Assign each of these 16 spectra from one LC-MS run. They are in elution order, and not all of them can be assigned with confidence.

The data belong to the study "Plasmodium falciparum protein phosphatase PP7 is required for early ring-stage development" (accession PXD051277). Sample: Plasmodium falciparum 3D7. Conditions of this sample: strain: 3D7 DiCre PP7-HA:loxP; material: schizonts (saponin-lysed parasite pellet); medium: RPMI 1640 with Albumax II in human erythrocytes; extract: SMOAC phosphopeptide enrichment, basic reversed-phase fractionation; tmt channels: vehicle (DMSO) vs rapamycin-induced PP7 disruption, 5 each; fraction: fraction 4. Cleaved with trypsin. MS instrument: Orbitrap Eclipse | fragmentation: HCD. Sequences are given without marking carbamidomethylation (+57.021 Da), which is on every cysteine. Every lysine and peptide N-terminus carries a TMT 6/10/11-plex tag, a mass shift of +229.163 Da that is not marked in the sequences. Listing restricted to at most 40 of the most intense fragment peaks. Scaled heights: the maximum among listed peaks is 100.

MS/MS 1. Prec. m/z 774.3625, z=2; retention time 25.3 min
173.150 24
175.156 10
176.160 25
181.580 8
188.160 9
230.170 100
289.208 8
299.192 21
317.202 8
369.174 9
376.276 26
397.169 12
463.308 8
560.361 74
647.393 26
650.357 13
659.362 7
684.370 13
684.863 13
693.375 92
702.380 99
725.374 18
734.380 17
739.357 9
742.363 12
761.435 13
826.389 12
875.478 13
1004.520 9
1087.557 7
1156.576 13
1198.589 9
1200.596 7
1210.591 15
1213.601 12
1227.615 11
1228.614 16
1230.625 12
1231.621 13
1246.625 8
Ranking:
1) S(+79.97)M(+15.99)ENNSPSK (99%)
Chemical formula: C54[13C]8H105N14[15N]2O25PS
Theoretical neutral mass: 1546.7104 Da
Share of listed intensity explained: 39%
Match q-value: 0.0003
Protein match: Single-strand telomeric DNA-binding protein GBP2, putative (PF3D7_1006800, Q8IJX3)
Taxon: Plasmodium falciparum
Peak annotations: {"376.276": "y(1)", "463.308": "y(2)", "560.361": "y(3)", "647.393": "y(4)", "761.435": "y(5)", "875.478": "y(6)", "1004.520": "y(7)", "397.169": "b(1)", "1087.557": "y(8)-CH4SO", "369.174": "a(1)", "725.374": "prec-H3PO4++", "742.363": "prec-CH4SO++", "230.170": "intact tag"}

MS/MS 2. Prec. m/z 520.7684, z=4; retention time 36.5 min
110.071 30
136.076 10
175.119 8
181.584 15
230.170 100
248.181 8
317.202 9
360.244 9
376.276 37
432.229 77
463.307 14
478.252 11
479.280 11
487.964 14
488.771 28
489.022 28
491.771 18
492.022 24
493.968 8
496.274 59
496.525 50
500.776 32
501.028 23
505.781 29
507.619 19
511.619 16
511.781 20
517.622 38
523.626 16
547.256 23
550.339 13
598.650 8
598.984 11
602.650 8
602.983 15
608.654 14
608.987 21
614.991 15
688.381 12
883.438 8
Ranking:
1) SDDRESKSS(+79.97)SSK (45%)
2) SDDRESKS(+79.97)SSSK (35%)
3) SDDRES(+79.97)KSSSSK (20%)
Protein match: Early transcribed membrane protein 4 (PF3D7_0423700, Q8IFM9)
Taxon: Plasmodium falciparum
Peak annotations, taking the likeliest candidate: {"376.276": "y(1)", "463.307": "y(2)", "550.339": "y(3)", "317.202": "b(1)", "432.229": "b(2)", "547.256": "b(3)", "496.274": "prec-H3PO4++++", "230.170": "intact tag", "496.525": "prec-H3PO4++++ iso1"}

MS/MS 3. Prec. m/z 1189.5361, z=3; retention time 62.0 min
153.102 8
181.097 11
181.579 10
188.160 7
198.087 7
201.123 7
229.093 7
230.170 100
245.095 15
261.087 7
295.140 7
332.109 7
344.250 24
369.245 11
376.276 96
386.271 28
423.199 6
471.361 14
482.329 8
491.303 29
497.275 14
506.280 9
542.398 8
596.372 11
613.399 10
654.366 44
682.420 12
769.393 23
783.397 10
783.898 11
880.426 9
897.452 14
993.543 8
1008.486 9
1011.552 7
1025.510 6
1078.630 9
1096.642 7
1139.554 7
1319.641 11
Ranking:
1) RINSM(+15.99)NNLQS(+79.97)EDLNNDPM(+15.99)NQQDYDK (60%)
2) RINS(+79.97)M(+15.99)NNLQSEDLNNDPM(+15.99)NQQDYDK (30%)
Protein match: J domain-containing protein (PF3D7_1142100, Q8IHU4)
Taxon: Plasmodium falciparum
Peak annotations, taking the likeliest candidate: {"376.276": "y(1)", "491.303": "y(2)", "654.366": "y(3)", "769.393": "y(4)", "897.452": "y(5)", "1025.510": "y(6)", "1139.554": "y(7)", "386.271": "b(1)", "613.399": "b(3)", "880.426": "y(5)-NH3", "1008.486": "y(6)-NH3", "1319.641": "y(9)-CH4SO", "482.329": "b(2)-NH3", "596.372": "b(3)-NH3", "682.420": "b(4)-H2O", "1011.552": "b(7)-CH4SO", "471.361": "a(2)", "229.093": "int. NN", "245.095": "int. PM(+15.99)", "230.170": "intact tag"}

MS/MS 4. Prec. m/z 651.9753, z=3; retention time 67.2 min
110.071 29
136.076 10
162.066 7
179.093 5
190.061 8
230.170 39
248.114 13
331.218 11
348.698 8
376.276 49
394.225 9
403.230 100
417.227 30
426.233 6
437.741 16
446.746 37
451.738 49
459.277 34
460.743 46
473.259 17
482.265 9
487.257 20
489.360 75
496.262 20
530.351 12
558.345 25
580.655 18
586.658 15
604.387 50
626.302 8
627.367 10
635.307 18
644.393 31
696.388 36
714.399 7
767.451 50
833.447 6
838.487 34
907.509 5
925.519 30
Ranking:
1) TQVS(+79.97)SHS(+79.97)AYDLK (50%)
2) TQVSS(+79.97)HS(+79.97)AYDLK (40%)
3) TQVS(+79.97)S(+79.97)HSAYDLK (10%)
Protein match: Trophozoite stage antigen (PF3D7_0318700, Q9NDU5)
Taxon: Plasmodium falciparum
Peak annotations, taking the likeliest candidate: {"376.276": "y(1)", "489.360": "y(2)", "604.387": "y(3)", "767.451": "y(4)", "838.487": "y(5)", "331.218": "b(1)", "459.277": "b(2)", "558.345": "b(3)", "907.509": "y(6)-H3PO4", "627.367": "b(4)-H3PO4", "714.399": "b(5)-H3PO4", "426.233": "b(6)-H3PO4++", "530.351": "a(3)", "110.071": "imm(H)", "136.076": "imm(Y)", "230.170": "intact tag"}

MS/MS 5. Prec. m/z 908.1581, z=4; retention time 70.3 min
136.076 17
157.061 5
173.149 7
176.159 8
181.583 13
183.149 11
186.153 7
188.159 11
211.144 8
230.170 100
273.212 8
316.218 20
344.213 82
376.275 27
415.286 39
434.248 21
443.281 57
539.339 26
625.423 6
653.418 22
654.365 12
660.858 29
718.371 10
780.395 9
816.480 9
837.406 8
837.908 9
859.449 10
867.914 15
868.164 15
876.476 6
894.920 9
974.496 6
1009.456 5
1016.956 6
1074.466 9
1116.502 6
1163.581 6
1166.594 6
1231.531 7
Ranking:
1) NVPLYNERNNDDDEDDGISS(+79.97)TM(+15.99)RDYK (35%)
2) NVPLYNERNNDDDEDDGIS(+79.97)STM(+15.99)RDYK (30%)
3) NVPLYNERNNDDDEDDGISST(+79.97)M(+15.99)RDYK (20%)
Protein match: U1 small nuclear ribonucleoprotein 70 kDa homolog, putative (PF3D7_1367100, Q8ID37)
Taxon: Plasmodium falciparum
Peak annotations, taking the likeliest candidate: {"376.275": "y(1)", "539.339": "y(2)", "654.365": "y(3)", "344.213": "b(1)", "443.281": "b(2)", "653.418": "b(4)", "816.480": "b(5)", "837.406": "b(12)++", "894.920": "b(13)++", "1016.956": "b(15)++", "1074.466": "b(16)++", "316.218": "a(1)", "415.286": "a(2)", "625.423": "a(4)", "183.149": "int. PL-CO", "211.144": "int. PL", "136.076": "imm(Y)", "230.170": "intact tag", "837.908": "b(12)++ iso1"}

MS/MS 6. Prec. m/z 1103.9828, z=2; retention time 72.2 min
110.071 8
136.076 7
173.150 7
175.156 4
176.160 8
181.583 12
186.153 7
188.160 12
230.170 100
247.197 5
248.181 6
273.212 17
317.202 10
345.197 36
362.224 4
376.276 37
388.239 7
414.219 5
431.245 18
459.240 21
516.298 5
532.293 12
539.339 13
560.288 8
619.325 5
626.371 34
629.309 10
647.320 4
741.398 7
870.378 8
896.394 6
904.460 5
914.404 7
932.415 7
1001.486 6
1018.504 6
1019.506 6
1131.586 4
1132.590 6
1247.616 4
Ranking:
1) DNTSM(+15.99)S(+79.97)DINYDSYK (90%)
2) DNTS(+79.97)M(+15.99)SDINYDSYK (5%)
Chemical formula: C84[13C]8H142N19[15N]2O37PS
Theoretical neutral mass: 2205.9543 Da
Share of listed intensity explained: 71%
Protein match: phosphoinositide 5-phosphatase (PF3D7_0705500, Q8IC15)
Taxon: Plasmodium falciparum
Peak annotations, taking the likeliest candidate: {"376.276": "y(1)", "539.339": "y(2)", "626.371": "y(3)", "741.398": "y(4)", "904.460": "y(5)", "1018.504": "y(6)", "1131.586": "y(7)", "345.197": "b(1)", "459.240": "b(2)", "560.288": "b(3)", "647.320": "b(4)", "1001.486": "y(6)-NH3", "629.309": "b(4)-H2O", "317.202": "a(1)", "431.245": "a(2)", "532.293": "a(3)", "619.325": "a(4)", "136.076": "imm(Y)", "230.170": "intact tag", "1019.506": "y(6) iso1"}

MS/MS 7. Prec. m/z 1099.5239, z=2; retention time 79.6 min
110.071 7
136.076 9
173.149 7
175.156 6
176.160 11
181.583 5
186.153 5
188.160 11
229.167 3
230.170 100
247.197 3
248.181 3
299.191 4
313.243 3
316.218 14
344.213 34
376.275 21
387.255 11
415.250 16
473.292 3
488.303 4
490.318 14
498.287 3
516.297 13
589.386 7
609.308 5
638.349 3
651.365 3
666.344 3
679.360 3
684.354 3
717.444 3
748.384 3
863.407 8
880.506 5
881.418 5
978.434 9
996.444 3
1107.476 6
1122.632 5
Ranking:
1) NATYS(+79.97)DDEIYQVNK (99%)
Chemical formula: C87[13C]8H147N20[15N]2O35P
Theoretical neutral mass: 2197.0346 Da
Share of listed intensity explained: 76%
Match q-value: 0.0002
Protein match: BOS complex subunit TMEM147 (PF3D7_1007000, Q8IJX1)
Taxon: Plasmodium falciparum
Peak annotations: {"376.275": "y(1)", "490.318": "y(2)", "589.386": "y(3)", "717.444": "y(4)", "880.506": "y(5)", "1122.632": "y(7)", "344.213": "b(1)", "415.250": "b(2)", "516.297": "b(3)", "679.360": "b(4)", "473.292": "y(2)-NH3", "498.287": "b(3)-H2O", "748.384": "b(5)-H3PO4", "863.407": "b(6)-H3PO4", "978.434": "b(7)-H3PO4", "1107.476": "b(8)-H3PO4", "316.218": "a(1)", "387.255": "a(2)", "488.303": "a(3)", "651.365": "a(4)", "136.076": "imm(Y)", "230.170": "intact tag"}

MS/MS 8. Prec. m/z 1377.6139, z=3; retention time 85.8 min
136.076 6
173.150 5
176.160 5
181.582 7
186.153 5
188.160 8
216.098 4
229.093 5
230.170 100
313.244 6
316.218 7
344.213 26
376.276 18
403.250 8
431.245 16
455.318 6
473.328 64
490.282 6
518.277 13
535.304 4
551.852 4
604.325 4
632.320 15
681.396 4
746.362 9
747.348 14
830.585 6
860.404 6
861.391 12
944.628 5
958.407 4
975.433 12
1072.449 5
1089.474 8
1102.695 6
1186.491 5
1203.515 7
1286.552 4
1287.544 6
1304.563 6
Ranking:
1) NSSNNNNNNTIVDIS(+79.97)DGDY(+79.97)TNDEEGTNKPK (30%)
2) NSSNNNNNNTIVDIS(+79.97)DGDYT(+79.97)NDEEGTNKPK (20%)
3) NSSNNNNNNTIVDISDGDY(+79.97)T(+79.97)NDEEGTNKPK (20%)
4) NSSNNNNNNT(+79.97)IVDIS(+79.97)DGDYTNDEEGTNKPK (10%)
Peak annotations, taking the likeliest candidate: {"376.276": "y(1)", "473.328": "y(2)", "830.585": "y(3)", "944.628": "y(4)", "1102.695": "y(6)", "551.852": "y(6)++", "344.213": "b(1)", "431.245": "b(2)", "518.277": "b(3)", "632.320": "b(4)", "746.362": "b(5)", "860.404": "b(6)", "455.318": "y(2)-H2O", "1286.552": "b(10)-NH3", "316.218": "a(1)", "403.250": "a(2)", "490.282": "a(3)", "604.325": "a(4)", "216.098": "int. NT", "229.093": "int. NN", "136.076": "imm(Y)", "230.170": "intact tag", "1287.544": "b(10)-NH3 iso1"}

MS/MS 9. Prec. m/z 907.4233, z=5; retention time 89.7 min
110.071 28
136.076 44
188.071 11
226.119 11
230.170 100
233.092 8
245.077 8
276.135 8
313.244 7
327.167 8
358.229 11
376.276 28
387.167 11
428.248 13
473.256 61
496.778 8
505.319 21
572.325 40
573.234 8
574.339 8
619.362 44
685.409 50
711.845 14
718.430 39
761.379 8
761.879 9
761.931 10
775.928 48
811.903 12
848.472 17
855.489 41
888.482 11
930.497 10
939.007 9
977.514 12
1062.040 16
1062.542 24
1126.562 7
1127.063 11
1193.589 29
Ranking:
1) QDVLYETDKPQTMDEASY(+79.97)EETVDEDAHHVNEK (50%)
2) QDVLYETDKPQTMDEAS(+79.97)YEETVDEDAHHVNEK (45%)
Protein match: High molecular weight rhoptry protein 3 (RhopH3, Q8I395)
Taxon: Plasmodium falciparum
Peak annotations, taking the likeliest candidate: {"376.276": "y(1)", "505.319": "y(2)", "619.362": "y(3)", "718.430": "y(4)", "855.489": "y(5)", "428.248": "y(5)++", "496.778": "y(6)++", "711.845": "y(10)++", "761.379": "y(11)++", "811.903": "y(12)++", "358.229": "b(1)", "473.256": "b(2)", "572.325": "b(3)", "685.409": "b(4)", "848.472": "b(5)", "977.514": "b(6)", "1193.589": "b(8)", "775.928": "b(9)++", "888.482": "b(11)++", "939.007": "b(12)++", "1062.040": "b(14)++", "1126.562": "b(15)++", "930.497": "b(12)-NH3++", "226.119": "int. PQ", "245.077": "int. DE", "327.167": "int. PQT", "573.234": "int. PQTMD", "574.339": "int. TDK", "110.071": "imm(H)", "136.076": "imm(Y)", "230.170": "intact tag", "761.879": "y(11)++ iso1", "1062.542": "b(14)++ iso1", "1127.063": "b(15)++ iso1"}

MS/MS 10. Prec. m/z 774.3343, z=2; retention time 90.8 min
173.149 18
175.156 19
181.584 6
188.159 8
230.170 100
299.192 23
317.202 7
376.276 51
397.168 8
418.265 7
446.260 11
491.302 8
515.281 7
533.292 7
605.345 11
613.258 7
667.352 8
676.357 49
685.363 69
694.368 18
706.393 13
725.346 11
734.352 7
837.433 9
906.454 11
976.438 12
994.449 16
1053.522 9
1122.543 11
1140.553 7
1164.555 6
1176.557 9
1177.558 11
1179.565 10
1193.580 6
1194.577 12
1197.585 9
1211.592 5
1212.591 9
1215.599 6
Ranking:
1) S(+79.97)FS(+79.97)MTNDK (99%)
Chemical formula: C54[13C]8H102N12[15N]2O25P2S
Theoretical neutral mass: 1546.6546 Da
Share of listed intensity explained: 39%
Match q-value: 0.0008
Protein match: Diacylglycerol kinase (PF3D7_1471400, Q8IKC5)
Taxon: Plasmodium falciparum
Peak annotations: {"376.276": "y(1)", "491.302": "y(2)", "605.345": "y(3)", "706.393": "y(4)", "837.433": "y(5)", "397.168": "b(1)", "906.454": "y(6)-H3PO4", "1053.522": "y(7)-H3PO4", "446.260": "b(2)-H3PO4", "613.258": "b(3)-H3PO4", "725.346": "prec-H3PO4++", "230.170": "intact tag"}

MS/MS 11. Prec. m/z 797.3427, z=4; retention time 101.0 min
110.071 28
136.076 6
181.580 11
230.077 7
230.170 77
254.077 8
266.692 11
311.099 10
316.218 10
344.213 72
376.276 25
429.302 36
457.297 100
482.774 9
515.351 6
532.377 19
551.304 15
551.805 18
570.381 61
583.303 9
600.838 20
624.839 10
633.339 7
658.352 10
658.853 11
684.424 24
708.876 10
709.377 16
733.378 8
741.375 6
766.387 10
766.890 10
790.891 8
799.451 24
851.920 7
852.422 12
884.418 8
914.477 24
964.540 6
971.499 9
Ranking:
1) NILNDDGS(+79.97)S(+79.97)DGNDTDVHSM(+15.99)FDRK (30%)
2) NILNDDGSS(+79.97)DGNDT(+79.97)DVHSM(+15.99)FDRK (25%)
3) NILNDDGS(+79.97)SDGNDT(+79.97)DVHSM(+15.99)FDRK (20%)
4) NILNDDGSS(+79.97)DGNDTDVHS(+79.97)M(+15.99)FDRK (5%)
Peak annotations, taking the likeliest candidate: {"376.276": "y(1)", "532.377": "y(2)", "266.692": "y(2)++", "583.303": "y(7)++", "344.213": "b(1)", "457.297": "b(2)", "570.381": "b(3)", "684.424": "b(4)", "799.451": "b(5)", "914.477": "b(6)", "971.499": "b(7)", "515.351": "y(2)-NH3", "964.540": "y(6)-CH4SO", "551.304": "y(7)-CH4SO++", "316.218": "a(1)", "429.302": "a(2)", "230.077": "int. ND", "110.071": "imm(H)", "230.170": "intact tag", "551.805": "y(7)-CH4SO++ iso1"}

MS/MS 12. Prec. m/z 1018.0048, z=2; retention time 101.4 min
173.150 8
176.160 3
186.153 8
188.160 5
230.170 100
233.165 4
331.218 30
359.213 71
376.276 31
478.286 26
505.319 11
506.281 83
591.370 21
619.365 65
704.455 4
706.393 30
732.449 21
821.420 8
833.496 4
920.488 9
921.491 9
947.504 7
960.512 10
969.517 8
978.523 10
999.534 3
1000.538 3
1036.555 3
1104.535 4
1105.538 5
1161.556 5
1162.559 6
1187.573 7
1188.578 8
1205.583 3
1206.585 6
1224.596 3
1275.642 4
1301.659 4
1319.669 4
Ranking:
1) EFIITS(+79.97)DVDSNEK (98%)
Chemical formula: C80[13C]8H142N17[15N]2O33P
Theoretical neutral mass: 2033.9964 Da
Share of listed intensity explained: 82%
Protein match: Uncharacterized protein (PF3D7_1014900, Q8IJP6)
Taxon: Plasmodium falciparum
Peak annotations: {"376.276": "y(1)", "505.319": "y(2)", "706.393": "y(4)", "821.420": "y(5)", "920.488": "y(6)", "359.213": "b(1)", "506.281": "b(2)", "619.365": "b(3)", "732.449": "b(4)", "833.496": "b(5)", "1104.535": "y(8)-H3PO4", "1205.583": "y(9)-H3PO4", "331.218": "a(1)", "478.286": "a(2)", "591.370": "a(3)", "704.455": "a(4)", "230.170": "intact tag", "921.491": "y(6) iso1", "1105.538": "y(8)-H3PO4 iso1"}

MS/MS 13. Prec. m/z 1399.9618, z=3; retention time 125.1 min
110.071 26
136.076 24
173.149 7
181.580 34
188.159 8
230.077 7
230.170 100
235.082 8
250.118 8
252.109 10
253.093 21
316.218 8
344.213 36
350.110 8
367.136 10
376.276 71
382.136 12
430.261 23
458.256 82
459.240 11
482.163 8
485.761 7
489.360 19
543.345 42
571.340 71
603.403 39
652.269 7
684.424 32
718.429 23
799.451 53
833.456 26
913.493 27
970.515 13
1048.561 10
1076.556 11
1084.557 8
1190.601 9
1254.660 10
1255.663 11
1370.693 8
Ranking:
1) NNIIDNYNNYDDINS(+79.97)S(+79.97)NEITIDGLNHDDNIK (25%)
2) NNIIDNYNNYDDINS(+79.97)SNEIT(+79.97)IDGLNHDDNIK (15%)
3) NNIIDNYNNYDDINSS(+79.97)NEIT(+79.97)IDGLNHDDNIK (15%)
4) NNIIDNYNNY(+79.97)DDINS(+79.97)SNEITIDGLNHDDNIK (15%)
Peak annotations, taking the likeliest candidate: {"376.276": "y(1)", "489.360": "y(2)", "603.403": "y(3)", "718.429": "y(4)", "833.456": "y(5)", "970.515": "y(6)", "485.761": "y(6)++", "1084.557": "y(7)", "1254.660": "y(9)", "344.213": "b(1)", "458.256": "b(2)", "571.340": "b(3)", "684.424": "b(4)", "799.451": "b(5)", "913.493": "b(6)", "1076.556": "b(7)", "1190.601": "b(8)", "316.218": "a(1)", "430.261": "a(2)", "543.345": "a(3)", "1048.561": "a(7)", "230.077": "int. DN", "252.109": "int. NH", "253.093": "int. HD", "367.136": "int. NHD", "482.163": "int. NHDD", "110.071": "imm(H)", "136.076": "imm(Y)", "230.170": "intact tag", "1255.663": "y(9) iso1"}

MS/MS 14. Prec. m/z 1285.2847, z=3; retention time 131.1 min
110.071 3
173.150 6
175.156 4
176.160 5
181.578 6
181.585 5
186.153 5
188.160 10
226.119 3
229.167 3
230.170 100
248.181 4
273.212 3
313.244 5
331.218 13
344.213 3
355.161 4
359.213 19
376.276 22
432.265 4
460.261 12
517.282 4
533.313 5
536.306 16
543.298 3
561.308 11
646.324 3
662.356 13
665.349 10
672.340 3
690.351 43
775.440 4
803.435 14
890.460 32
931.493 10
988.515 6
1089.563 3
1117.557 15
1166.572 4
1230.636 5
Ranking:
1) ETTEIQGEIMGETKSS(+79.97)IEADFEPQECK (40%)
2) ETTEIQGEIMGETKS(+79.97)SIEADFEPQECK (35%)
3) ETTEIQGEIMGET(+79.97)KSSIEADFEPQECK (20%)
Protein match: Coronin (PF3D7_1251200, Q8I4S2)
Taxon: Plasmodium falciparum
Peak annotations, taking the likeliest candidate: {"376.276": "y(1)", "536.306": "y(2)", "665.349": "y(3)", "890.460": "y(5)", "1166.572": "y(7)", "359.213": "b(1)", "460.261": "b(2)", "561.308": "b(3)", "690.351": "b(4)", "803.435": "b(5)", "931.493": "b(6)", "988.515": "b(7)", "1117.557": "b(8)", "1230.636": "b(9)", "543.298": "b(3)-H2O", "672.340": "b(4)-H2O", "331.218": "a(1)", "432.265": "a(2)", "533.313": "a(3)", "662.356": "a(4)", "775.440": "a(5)", "1089.563": "a(8)", "226.119": "int. PQ", "355.161": "int. EPQ", "230.170": "intact tag"}

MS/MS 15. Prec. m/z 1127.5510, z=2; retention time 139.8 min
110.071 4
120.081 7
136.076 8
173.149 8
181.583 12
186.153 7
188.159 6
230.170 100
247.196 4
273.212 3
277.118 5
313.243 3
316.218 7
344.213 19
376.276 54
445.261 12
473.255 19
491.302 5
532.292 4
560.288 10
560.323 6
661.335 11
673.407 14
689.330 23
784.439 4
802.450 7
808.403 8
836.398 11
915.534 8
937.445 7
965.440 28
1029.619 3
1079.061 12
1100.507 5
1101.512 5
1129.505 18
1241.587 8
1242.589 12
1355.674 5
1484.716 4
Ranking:
1) NESEFEYLLELS(+79.97)DK (99%)
Chemical formula: C92[13C]8H155N18[15N]2O36P
Theoretical neutral mass: 2253.0860 Da
Share of listed intensity explained: 79%
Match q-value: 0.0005
Protein match: AP2 domain transcription factor AP2-O, putative (PF3D7_1143100, Q8IHT5)
Taxon: Plasmodium falciparum
Peak annotations: {"376.276": "y(1)", "491.302": "y(2)", "344.213": "b(1)", "473.255": "b(2)", "560.288": "b(3)", "689.330": "b(4)", "836.398": "b(5)", "965.440": "b(6)", "1241.587": "b(8)", "560.323": "y(3)-H3PO4", "673.407": "y(4)-H3PO4", "802.450": "y(5)-H3PO4", "915.534": "y(6)-H3PO4", "316.218": "a(1)", "445.261": "a(2)", "532.292": "a(3)", "661.335": "a(4)", "808.403": "a(5)", "937.445": "a(6)", "277.118": "int. EF", "120.081": "imm(F)", "136.076": "imm(Y)", "230.170": "intact tag", "1242.589": "b(8) iso1"}

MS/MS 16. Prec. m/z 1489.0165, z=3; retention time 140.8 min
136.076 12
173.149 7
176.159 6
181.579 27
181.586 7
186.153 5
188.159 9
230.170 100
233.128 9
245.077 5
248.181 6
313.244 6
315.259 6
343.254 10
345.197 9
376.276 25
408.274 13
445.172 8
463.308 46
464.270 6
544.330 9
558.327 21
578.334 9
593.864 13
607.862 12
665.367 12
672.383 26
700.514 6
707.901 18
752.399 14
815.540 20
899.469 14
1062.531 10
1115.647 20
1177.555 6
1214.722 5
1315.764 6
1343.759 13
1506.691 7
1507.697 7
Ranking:
1) LKDEGNVEALTDDGEEGSIDEADPYS(+79.97)DYFSSDSK (65%)
2) LKDEGNVEALTDDGEEGS(+79.97)IDEADPYSDYFSSDSK (10%)
3) LKDEGNVEALT(+79.97)DDGEEGSIDEADPYSDYFSSDSK (5%)
Protein match: P-type Ca(2+) transporter (PF3D7_0106300, Q76NN8)
Taxon: Plasmodium falciparum
Peak annotations, taking the likeliest candidate: {"376.276": "y(1)", "463.308": "y(2)", "578.334": "y(3)", "665.367": "y(4)", "752.399": "y(5)", "899.469": "y(6)", "1062.531": "y(7)", "1177.555": "y(8)", "343.254": "b(1)", "700.514": "b(2)", "815.540": "b(3)", "408.274": "b(3)++", "1115.647": "b(6)", "558.327": "b(6)++", "1214.722": "b(7)", "607.862": "b(7)++", "1343.759": "b(8)", "672.383": "b(8)++", "707.901": "b(9)++", "1506.691": "y(11)-H3PO4", "315.259": "a(1)", "1315.764": "a(8)", "245.077": "int. DE", "136.076": "imm(Y)", "230.170": "intact tag", "1507.697": "y(11)-H3PO4 iso1"}